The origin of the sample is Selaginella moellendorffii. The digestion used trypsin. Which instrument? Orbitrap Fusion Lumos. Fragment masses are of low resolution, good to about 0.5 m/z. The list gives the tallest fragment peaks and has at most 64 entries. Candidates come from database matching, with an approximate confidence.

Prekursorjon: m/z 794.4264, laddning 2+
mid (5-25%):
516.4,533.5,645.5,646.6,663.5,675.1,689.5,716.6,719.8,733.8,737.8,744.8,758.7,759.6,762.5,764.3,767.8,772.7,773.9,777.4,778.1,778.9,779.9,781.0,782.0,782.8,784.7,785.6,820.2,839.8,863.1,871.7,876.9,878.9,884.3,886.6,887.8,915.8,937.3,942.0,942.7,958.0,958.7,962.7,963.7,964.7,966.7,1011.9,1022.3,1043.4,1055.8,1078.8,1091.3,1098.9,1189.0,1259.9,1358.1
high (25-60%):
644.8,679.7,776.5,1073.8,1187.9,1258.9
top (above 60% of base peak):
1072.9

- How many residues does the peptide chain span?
  Length: 15 residues.

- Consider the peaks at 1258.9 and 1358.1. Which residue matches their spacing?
  The interval measures 99.2 and matches valine (V), residue mass 99.1.

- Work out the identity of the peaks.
  516.4 -> b5 | 533.5 -> y5 | 646.6 -> y6 | 679.7 -> y13++ | 759.6 -> y7 | 785.6 -> precursor-H2O++ | 942.7 -> b9 | 958.7 -> y9-NH3 | 1072.9 -> y10 | 1073.8 -> y10 isotope | 1187.9 -> y11 | 1189.0 -> y11 isotope | 1258.9 -> y12 | 1259.9 -> y12 isotope | 1358.1 -> y13

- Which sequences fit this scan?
  1. VMVADPDTILSGLTR (almost certain)

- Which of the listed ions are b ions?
  b5 and b9.

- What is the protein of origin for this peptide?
  S1 motif domain-containing protein (SELMODRAFT_270064, D8TDD1), residues 148 to 162; number of other genes with the same peptide: 1.

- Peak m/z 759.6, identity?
  Ion: y7. m/z: 759.6. Corresponds to the last 7 residues (ILSGLTR), charge 1+.

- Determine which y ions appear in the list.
  y5, y6, y7, y10, y11, y12 and y13.